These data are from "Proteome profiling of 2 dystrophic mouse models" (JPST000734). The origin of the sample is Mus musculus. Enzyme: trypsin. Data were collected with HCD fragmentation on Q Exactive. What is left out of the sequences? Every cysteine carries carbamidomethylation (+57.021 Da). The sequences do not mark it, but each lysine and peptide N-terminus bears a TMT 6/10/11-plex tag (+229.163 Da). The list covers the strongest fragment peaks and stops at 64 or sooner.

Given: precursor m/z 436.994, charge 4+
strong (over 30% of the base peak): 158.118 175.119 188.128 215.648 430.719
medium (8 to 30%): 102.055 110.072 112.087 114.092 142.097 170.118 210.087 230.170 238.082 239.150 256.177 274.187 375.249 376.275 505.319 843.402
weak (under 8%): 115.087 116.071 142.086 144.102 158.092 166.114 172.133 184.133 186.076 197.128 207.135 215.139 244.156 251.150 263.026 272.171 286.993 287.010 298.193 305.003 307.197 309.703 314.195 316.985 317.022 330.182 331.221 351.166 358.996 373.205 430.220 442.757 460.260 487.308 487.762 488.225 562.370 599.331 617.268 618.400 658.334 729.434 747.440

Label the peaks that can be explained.
175.119 is y_1 +R, 166.114 is y_2^2+ +R, 215.648 is y_3^2+ +V, 144.102 is y_3^3+, 330.182 is y_6^2+ +GGD, 331.221 is b_1 +T, 460.260 is b_2 +E, 373.205 is b_4^2+ +RE, 430.719 is b_5^2+ +D, 658.334 is b_10^2+, 158.092 is y_1-NH3, 314.195 is y_2-NH3, 207.135 is y_3-NH3^2+, 599.331 is b_3-NH3, 843.402 is b_5-NH3, 102.055 is immonium E, 112.087 is immonium R-NH3, 230.170 is tag ion

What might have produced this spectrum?
1. TEREDILGGDVRR (confidence 0.99)

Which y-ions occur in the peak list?
y1, y2, y3 and y6.